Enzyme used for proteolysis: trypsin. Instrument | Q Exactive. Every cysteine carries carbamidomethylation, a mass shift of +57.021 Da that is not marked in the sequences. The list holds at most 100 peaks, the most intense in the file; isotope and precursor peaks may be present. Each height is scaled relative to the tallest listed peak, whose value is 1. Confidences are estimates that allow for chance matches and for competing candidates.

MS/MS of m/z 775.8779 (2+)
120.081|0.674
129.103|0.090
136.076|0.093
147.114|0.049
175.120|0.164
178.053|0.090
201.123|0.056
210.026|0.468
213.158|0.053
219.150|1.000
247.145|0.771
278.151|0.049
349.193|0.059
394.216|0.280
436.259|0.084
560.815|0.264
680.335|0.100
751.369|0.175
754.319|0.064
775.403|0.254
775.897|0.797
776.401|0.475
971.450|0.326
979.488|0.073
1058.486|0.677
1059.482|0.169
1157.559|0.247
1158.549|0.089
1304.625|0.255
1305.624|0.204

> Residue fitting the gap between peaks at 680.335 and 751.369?
The gap comes to 71.034. The residue that fits is alanine (A), residue mass 71.037.

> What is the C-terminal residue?
K, that is, lysine.

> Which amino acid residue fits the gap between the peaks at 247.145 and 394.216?
The observed gap, 147.071, agrees with the residue mass of phenylalanine (F), 147.068.

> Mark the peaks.
147.114,y(1) +K
436.259,y(4) +AFA
680.335,y(6) +ED
751.369,y(7) +A
971.450,y(9) +GY
1058.486,y(10) +S
1157.559,y(11) +V
1304.625,y(12) +F
247.145,b(2) +FV
394.216,b(3) +F
129.103,y(1)-H2O
201.123,y(2)-NH3
219.150,a(2)
120.081,imm F
136.076,imm Y
1059.482,y(10) iso1
1305.624,y(12) iso1

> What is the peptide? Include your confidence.
FVFVSGYAEDAFAK
Certainty: 99%
Other contenders: none close